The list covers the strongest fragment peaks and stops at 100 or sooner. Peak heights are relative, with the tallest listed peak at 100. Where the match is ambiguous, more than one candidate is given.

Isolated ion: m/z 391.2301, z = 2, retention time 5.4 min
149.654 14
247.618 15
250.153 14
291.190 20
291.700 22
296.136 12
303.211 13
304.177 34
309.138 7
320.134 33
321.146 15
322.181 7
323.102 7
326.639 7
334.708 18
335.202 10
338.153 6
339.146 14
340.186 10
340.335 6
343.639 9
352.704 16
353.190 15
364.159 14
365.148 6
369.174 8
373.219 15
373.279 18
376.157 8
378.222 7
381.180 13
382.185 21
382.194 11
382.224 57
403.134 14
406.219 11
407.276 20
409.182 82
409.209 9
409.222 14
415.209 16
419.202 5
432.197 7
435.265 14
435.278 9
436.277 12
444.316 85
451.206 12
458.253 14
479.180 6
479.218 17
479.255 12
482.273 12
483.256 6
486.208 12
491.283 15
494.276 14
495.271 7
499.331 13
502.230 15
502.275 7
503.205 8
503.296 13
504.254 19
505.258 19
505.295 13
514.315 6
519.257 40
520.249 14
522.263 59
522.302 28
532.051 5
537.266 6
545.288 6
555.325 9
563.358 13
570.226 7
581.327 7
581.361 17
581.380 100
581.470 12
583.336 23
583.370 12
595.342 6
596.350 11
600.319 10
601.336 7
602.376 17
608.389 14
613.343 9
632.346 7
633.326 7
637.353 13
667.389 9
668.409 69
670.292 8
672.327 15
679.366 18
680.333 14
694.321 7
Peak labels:
291.190  y5(2+)
296.136  int SHA
320.134  b3-H2O
334.708  y6(2+)
373.279  y3
382.224  prec-H2O(2+)
409.182  b4
444.316  y4
504.254  b5-H2O
522.263  b5
581.380  y5
668.409  y6
Top candidate: (+42.01)-ASHALIK
Reliability: 85%
Alternatives: something unlisted, 15%
Chemical formula: C35H60N10O10
Calculated monoisotopic mass: 780.4494 Da
Precursor mass error: -4.8 ppm
Bond coverage: 5 of 6
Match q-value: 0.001
Protein match: Unconventional myosin-Ib (MYO1B, O43795)
Observed mass: 780.446 Da

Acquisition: The sample originates from Homo sapiens. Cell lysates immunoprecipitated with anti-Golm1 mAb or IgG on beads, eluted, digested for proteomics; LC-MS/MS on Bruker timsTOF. The proteins underwent trypsin digestion. Measured on Bruker Daltonics timsTOF series.